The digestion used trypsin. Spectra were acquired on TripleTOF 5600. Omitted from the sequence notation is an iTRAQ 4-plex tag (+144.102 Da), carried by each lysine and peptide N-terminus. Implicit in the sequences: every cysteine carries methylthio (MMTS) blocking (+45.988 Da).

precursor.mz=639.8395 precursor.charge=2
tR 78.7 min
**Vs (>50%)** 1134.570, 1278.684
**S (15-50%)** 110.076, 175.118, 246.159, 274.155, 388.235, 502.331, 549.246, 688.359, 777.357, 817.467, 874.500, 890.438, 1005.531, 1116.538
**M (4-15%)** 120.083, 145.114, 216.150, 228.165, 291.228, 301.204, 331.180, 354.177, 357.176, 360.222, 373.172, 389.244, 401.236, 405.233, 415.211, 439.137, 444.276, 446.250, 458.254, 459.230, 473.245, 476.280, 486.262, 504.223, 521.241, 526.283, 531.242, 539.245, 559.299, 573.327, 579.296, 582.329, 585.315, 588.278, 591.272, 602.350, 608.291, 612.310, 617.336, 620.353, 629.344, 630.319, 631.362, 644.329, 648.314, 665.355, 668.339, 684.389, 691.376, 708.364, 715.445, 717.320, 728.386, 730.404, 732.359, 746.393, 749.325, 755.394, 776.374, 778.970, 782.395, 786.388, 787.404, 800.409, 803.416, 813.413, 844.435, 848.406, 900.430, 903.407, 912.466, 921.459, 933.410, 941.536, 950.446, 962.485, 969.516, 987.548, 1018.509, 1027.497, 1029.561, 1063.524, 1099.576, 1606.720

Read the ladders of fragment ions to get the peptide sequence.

Precursor m/z 639.8395, charge 2+, neutral mass 1277.664 Da.

y-ion series, C-terminus onward, starting at 19.018 (water plus a proton):
y1 175.118: +156.100 = R
y3 389.244: +214.126 = a gap that may be L/I + T (this step gives no order)
y4 502.331: +113.087 = L/I
y 817.467: +315.136 = a gap that may be E + W (this step gives no order)
y 874.500: +57.033 = G
y 1005.531: +131.031 = M
Step from the last y ion to MH+: 273.14 = E with the terminal +144.10

Reading from the N-terminal end, the b series starts at a proton (1.007):
b1 274.155: +273.148 = E with the terminal +144.10
b 549.246: +275.091 = a gap that may be M(+15.99) + Q (this step gives no order)
b 648.314: +99.068 = V
b 777.357: +129.043 = E
b 890.438: +113.081 = L/I
Beyond the last b ion, up to the whole peptide (MH+, less water): 370.22 = an unassigned stretch

From b 549.246, y 817.467 and the neutral mass: 87.03 = S

Combined: EMGSVEL[gap 214.126]R. These steps give only the mass of each gap. Each L may be isoleucine.

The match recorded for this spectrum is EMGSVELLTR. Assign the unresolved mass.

- LT: calculated 214.132, observed 214.126
Peptide mass: 1277.677 Da (calculated).

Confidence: confident, 99%
Ion assignments: 175.118 y1, 246.159 a1, 274.155 b1, 373.172 internal GSVE, 389.244 y3, 502.331 y4, 531.242 b4-H2O, 549.246 b4, 648.314 b5, 777.357 b6, 817.467 y7, 874.500 y8, 890.438 b7, 987.548 y9-H2O, 1005.531 y9, 1278.684 parent